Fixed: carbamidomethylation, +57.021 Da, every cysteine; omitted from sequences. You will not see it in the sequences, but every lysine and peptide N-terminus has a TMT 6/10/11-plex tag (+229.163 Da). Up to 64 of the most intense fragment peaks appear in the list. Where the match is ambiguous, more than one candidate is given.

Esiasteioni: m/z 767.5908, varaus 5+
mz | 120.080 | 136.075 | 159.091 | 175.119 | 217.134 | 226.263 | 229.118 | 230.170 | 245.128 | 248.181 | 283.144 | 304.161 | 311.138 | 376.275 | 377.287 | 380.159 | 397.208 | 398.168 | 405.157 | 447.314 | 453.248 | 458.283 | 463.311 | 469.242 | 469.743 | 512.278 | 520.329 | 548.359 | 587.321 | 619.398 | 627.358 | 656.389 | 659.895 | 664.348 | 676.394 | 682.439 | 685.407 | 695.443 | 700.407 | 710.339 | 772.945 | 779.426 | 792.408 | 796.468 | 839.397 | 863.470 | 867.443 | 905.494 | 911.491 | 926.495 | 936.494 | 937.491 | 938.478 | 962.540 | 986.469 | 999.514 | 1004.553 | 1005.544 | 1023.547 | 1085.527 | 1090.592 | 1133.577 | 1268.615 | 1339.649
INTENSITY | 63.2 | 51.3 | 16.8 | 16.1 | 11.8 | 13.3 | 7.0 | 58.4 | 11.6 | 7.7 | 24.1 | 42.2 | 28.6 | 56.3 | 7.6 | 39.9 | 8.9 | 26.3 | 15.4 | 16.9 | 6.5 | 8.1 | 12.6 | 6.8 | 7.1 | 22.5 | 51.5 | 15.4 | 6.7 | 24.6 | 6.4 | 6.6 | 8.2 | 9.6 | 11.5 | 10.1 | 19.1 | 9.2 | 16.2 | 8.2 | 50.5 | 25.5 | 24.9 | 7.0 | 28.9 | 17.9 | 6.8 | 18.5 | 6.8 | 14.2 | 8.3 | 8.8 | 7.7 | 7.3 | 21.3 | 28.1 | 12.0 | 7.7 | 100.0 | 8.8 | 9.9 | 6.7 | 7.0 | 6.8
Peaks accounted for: 376.275 is y1+ | 676.394 is y3+ | 659.895 is y7++ | 772.945 is y9++ | 839.397 is b5+ | 986.469 is b6+ | 1085.527 is b7+ | 397.208 is int LPEG | 120.080 is F immonium | 136.075 is Y immonium | 159.091 is W immonium | 230.170 is whole tag
Call: STYEEFVEGTGSLDEDTSLPEGLKDWNK, very likely, 90%
Formula: C161[13C]12H264N35[15N]3O59 | Mass error: +1.0 ppm | Share of listed intensity explained: 31% | Order not shown by the fragments: S1-E5, E8-L19, P20-E21, G22-D25, W26-N27

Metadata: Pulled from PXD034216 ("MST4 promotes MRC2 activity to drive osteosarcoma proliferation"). In terms of species, the sample is from Homo sapiens. Digest: trypsin. Note that the data were acquired on Orbitrap Fusion with HCD fragmentation.